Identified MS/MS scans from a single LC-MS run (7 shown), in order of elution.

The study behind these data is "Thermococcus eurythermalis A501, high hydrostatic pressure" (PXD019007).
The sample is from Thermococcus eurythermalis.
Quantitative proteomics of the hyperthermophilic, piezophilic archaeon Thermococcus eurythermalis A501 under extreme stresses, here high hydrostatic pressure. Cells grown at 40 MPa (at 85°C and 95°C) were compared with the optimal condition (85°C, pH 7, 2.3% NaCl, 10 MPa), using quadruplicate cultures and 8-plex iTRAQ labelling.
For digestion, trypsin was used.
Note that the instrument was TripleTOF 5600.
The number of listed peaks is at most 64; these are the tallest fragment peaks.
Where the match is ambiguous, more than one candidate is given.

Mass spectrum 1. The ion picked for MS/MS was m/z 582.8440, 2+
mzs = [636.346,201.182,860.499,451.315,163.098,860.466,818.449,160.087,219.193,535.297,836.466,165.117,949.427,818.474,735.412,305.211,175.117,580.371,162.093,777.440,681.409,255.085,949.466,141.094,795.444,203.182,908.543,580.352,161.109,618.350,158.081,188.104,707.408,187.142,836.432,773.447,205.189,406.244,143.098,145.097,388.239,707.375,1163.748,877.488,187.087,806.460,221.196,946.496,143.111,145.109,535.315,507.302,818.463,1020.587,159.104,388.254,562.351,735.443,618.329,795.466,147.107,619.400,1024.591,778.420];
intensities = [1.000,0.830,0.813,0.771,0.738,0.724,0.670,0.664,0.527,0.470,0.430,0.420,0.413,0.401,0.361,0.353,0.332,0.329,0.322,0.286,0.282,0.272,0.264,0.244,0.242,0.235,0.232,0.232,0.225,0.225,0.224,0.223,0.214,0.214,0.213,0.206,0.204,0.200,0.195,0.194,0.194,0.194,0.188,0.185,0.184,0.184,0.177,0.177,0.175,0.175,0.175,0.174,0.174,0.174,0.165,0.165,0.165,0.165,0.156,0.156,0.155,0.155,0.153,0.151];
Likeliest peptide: (itraq8)-SVSEVALR, 0.90
Matched intensity: 7%; From protein: GGDEF domain-containing protein (TEU_10800, A0A097QWB6); Residues: 475-482; Taxon: Thermococcus eurythermalis
Peak labels:
mz,ion
175.117,y(1)+
305.211,tag ion
707.375,b(4)+
773.447,y(7)+
806.460,b(5)+
877.488,b(6)+

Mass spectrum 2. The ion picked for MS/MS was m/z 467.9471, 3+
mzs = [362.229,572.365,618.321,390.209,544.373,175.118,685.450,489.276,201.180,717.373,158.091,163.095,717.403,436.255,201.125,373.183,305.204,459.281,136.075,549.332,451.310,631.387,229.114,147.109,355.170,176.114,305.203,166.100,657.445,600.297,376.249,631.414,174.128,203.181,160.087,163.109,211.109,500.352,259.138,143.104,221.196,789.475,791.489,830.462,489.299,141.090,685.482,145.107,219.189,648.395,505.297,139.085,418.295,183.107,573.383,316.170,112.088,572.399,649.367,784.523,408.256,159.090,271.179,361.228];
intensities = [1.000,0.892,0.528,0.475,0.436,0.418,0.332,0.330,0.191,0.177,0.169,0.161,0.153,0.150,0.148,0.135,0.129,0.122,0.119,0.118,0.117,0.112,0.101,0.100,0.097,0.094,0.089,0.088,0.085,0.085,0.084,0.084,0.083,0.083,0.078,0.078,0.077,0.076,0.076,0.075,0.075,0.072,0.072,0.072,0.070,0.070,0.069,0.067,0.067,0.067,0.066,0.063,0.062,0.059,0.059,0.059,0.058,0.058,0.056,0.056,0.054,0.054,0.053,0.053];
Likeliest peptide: (itraq8)-GPLIVEVGGTR, 0.99
Matched intensity: 58%; From protein: Fe2+ transport protein (TEU_08885, A0A097QVD3); Residues: 49-59; Taxon: Thermococcus eurythermalis
Peak labels:
mz,ion
112.088,imm. R-NH3
158.091,y(1)-NH3+
175.118,y(1)+
229.114,int VE
259.138,y(2)-NH3+
362.229,b(1)+
373.183,y(4)-NH3+
390.209,y(4)+
459.281,b(2)+
489.276,y(5)+
544.373,a(3)+
572.365,b(3)+
600.297,y(6)-H2O+
618.321,y(6)+
685.450,b(4)+
717.373,y(7)+
784.523,b(5)+
830.462,y(8)+

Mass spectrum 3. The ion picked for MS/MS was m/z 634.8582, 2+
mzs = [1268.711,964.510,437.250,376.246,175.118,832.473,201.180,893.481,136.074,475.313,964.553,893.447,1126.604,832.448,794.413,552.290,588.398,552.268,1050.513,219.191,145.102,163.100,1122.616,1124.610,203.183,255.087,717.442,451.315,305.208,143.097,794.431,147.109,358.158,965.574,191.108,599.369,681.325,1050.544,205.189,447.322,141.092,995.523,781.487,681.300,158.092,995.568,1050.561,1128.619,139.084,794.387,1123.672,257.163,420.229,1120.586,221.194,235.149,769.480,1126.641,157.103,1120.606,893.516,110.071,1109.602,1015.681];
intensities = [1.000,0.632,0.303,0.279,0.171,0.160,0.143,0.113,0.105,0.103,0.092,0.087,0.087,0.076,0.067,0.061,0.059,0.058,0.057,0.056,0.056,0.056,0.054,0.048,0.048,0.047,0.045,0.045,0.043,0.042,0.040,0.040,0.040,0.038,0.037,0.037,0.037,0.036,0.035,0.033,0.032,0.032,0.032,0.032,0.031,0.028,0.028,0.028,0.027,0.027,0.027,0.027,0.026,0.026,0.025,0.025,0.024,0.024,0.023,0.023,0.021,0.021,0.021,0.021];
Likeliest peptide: (itraq8)-AVLEDYVR, 0.99
Matched intensity: 52%; From protein: A-type ATP synthase subunit C (atpC, A0A097QSH2); Residues: 220-227; Taxon: Thermococcus eurythermalis
Peak labels:
mz,ion
136.074,imm. Y
158.092,y(1)-NH3+
175.118,y(1)+
257.163,y(2)-NH3+
358.158,int LED
376.246,b(1)+
420.229,y(3)-NH3+
437.250,y(3)+
447.322,a(2)+
475.313,b(2)+
552.268,y(4)+
588.398,b(3)+
681.325,y(5)+
717.442,b(4)+
794.413,y(6)+
832.473,b(5)+
893.481,y(7)+
995.523,b(6)+
1268.711,p+

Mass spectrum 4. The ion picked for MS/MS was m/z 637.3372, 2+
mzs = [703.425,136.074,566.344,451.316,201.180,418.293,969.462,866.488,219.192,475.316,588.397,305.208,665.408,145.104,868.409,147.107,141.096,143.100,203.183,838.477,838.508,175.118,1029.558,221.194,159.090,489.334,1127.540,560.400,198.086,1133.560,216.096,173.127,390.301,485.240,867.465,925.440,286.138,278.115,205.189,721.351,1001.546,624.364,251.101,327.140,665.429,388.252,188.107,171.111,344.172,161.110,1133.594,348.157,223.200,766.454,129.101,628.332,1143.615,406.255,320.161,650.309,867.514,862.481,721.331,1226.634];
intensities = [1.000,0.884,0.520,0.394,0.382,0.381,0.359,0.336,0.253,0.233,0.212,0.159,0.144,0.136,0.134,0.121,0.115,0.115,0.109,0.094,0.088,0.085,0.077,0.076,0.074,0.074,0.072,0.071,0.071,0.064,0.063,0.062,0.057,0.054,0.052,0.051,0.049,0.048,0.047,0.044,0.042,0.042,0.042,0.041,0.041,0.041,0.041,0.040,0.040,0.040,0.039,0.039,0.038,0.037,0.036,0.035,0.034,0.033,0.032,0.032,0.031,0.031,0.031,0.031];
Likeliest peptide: (itraq8)-TFAMTGWR, 0.90
Matched intensity: 6%
Peak labels:
mz,ion
159.090,imm. W
175.118,y(1)+
344.172,y(2)-NH3+
406.255,b(1)+
624.364,b(3)+
628.332,p-H2O++
650.309,y(5)+
721.351,y(6)+
868.409,y(7)+

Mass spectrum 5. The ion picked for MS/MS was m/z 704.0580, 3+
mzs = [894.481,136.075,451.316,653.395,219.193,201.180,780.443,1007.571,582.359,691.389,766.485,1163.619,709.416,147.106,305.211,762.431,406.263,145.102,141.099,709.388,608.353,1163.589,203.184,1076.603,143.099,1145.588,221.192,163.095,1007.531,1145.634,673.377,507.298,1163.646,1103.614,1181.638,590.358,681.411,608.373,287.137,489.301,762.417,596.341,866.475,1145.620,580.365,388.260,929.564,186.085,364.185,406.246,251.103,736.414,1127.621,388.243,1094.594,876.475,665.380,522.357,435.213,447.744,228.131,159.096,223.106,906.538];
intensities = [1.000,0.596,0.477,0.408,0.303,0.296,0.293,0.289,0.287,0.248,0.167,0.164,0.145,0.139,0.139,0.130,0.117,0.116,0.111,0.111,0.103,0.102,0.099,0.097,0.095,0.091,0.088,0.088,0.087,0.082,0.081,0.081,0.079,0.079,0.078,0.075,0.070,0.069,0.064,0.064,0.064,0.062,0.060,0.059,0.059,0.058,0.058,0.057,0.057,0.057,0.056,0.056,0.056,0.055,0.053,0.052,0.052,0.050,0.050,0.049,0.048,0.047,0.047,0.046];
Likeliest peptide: (itraq8)-TTTTANLSSYLAMK(itraq8), 0.99
Matched intensity: 63%; From protein: Phosphodiesterase (TEU_07270, A0A097QUI9); Residues: 15-28; Taxon: Thermococcus eurythermalis
Peak labels:
mz,ion
136.075,imm. Y
223.106,int SY-CO
251.103,int SY
287.137,int TAN
305.211,tag ion
364.185,int SYL
406.263,b(1)+
451.316,y(1)+
489.301,b(2)-H2O+
580.365,a(3)+
582.359,y(2)+
608.353,b(3)+
653.395,y(3)+
681.411,a(4)+
691.389,b(4)-H2O+
709.416,b(4)+
762.431,b(5)-H2O+
766.485,y(4)+
780.443,b(5)+
876.475,b(6)-H2O+
894.481,b(6)+
1007.571,b(7)+
1076.603,b(8)-H2O+
1094.594,b(8)+
1103.614,y(7)+
1163.619,b(9)-H2O+
1181.638,b(9)+

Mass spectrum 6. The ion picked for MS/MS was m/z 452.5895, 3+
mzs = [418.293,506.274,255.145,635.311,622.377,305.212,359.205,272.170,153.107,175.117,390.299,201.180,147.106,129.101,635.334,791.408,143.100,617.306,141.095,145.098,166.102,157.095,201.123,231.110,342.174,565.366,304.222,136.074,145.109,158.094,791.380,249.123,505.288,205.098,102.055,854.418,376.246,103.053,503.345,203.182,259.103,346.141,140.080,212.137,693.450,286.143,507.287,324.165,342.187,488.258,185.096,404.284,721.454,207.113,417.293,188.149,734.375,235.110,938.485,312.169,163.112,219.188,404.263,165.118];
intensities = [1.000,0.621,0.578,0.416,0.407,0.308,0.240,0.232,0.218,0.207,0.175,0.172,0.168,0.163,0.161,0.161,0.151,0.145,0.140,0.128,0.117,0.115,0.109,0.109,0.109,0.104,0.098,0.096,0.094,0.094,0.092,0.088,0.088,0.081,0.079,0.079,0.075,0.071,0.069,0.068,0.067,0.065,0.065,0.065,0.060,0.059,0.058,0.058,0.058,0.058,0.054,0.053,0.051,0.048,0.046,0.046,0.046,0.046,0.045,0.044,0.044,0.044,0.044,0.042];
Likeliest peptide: (itraq8)-IFGVEFSPR, 0.99
Matched intensity: 61%; From protein: Fibrillarin-like rRNA/tRNA 2'-O-methyltransferase (flpA, A0A097QR47); Residues: 100-108; Taxon: Thermococcus eurythermalis
Peak labels:
mz,ion
102.055,imm. E
129.101,int GV-CO
157.095,int GV
158.094,y(1)-NH3+
175.117,y(1)+
205.098,int FG
255.145,y(2)-NH3+
272.170,y(2)+
305.212,tag ion
342.174,y(3)-NH3+
359.205,y(3)+
390.299,a(1)+
418.293,b(1)+
488.258,y(4)-H2O+
506.274,y(4)+
565.366,b(2)+
617.306,y(5)-H2O+
622.377,b(3)+
635.311,y(5)+
721.454,b(4)+
734.375,y(6)+
791.408,y(7)+
938.485,y(8)+

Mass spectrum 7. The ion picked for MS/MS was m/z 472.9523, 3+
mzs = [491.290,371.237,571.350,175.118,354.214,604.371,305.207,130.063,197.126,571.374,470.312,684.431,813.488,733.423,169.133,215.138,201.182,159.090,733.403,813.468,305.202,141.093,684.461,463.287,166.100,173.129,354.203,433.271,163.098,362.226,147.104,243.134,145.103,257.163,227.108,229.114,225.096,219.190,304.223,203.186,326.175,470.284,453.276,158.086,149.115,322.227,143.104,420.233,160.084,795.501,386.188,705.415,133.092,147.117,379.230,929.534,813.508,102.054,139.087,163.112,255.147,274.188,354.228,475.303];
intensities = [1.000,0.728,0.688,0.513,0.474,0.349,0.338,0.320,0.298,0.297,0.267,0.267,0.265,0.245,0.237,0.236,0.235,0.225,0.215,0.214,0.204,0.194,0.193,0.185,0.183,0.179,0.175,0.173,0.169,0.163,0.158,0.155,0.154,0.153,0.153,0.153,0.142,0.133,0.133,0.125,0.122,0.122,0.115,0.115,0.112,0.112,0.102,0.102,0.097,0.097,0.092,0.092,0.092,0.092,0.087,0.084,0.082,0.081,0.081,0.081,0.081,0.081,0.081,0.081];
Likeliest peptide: (itraq8)-WLELTVPVR, 0.99
Matched intensity: 52%; From protein: Glutamate synthase (TEU_09830, A0A097QVY2); Residues: 226-234; Taxon: Thermococcus eurythermalis
Peak labels:
mz,ion
102.054,imm. E
159.090,imm. W
169.133,int VP-CO
175.118,y(1)+
197.126,int VP
215.138,int LT
243.134,int LE
257.163,y(2)-NH3+
274.188,y(2)+
354.214,y(3)-NH3+
371.237,y(3)+
453.276,y(4)-NH3+
463.287,a(1)+
470.312,y(4)+
491.290,b(1)+
571.350,y(5)+
604.371,b(2)+
684.431,y(6)+
705.415,a(3)+
733.423,b(3)+
813.488,y(7)+
929.534,b(5)-H2O+